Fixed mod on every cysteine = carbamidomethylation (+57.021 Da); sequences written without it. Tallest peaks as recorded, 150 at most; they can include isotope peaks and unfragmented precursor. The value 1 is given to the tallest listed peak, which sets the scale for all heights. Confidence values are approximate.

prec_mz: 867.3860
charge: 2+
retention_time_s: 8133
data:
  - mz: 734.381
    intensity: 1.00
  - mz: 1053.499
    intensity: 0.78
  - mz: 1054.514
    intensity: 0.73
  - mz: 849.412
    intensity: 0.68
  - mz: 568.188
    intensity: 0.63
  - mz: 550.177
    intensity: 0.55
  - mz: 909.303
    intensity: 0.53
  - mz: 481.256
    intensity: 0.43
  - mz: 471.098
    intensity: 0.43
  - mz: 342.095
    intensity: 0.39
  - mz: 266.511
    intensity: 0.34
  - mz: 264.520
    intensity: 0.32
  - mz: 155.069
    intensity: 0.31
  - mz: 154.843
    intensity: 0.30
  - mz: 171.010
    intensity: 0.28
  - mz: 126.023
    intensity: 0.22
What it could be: {"(-17.03)-QPEDDLGFDPFDVTR": 0.90}
Modified residues: cyclisation to pyroglutamate on the N-terminus
Molecular formula: C77H108N18O28
Calculated mass: 1732.7580 Da
Precursor mass error: -0.3 ppm
Explained intensity: 46%
Cleavages seen: 4 of 14
From protein: CCR4-NOT transcription complex subunit 4 (CNOT4, O95628)
Residues: 398-412
Order not fixed by the main ion series: Q1-D5, G7-F8, P10-R15
Annotation:
734.381,y6
849.412,y7
1053.499,y9
568.188,b5
550.177,b5-H2O

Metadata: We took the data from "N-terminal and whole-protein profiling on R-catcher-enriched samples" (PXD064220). This sample is of Homo sapiens origin. The sample: material: cell line lysate, R-catcher-enriched proteins; treatment: R-catcher pull-down (N-terminal arginylation binder); extract: whole-protein tryptic digest, high-pH RPLC fractionated; fraction: high-pH fraction 09. Proteins were cut into peptides with trypsin. Spectra from Q Exactive, fragmentation method HCD.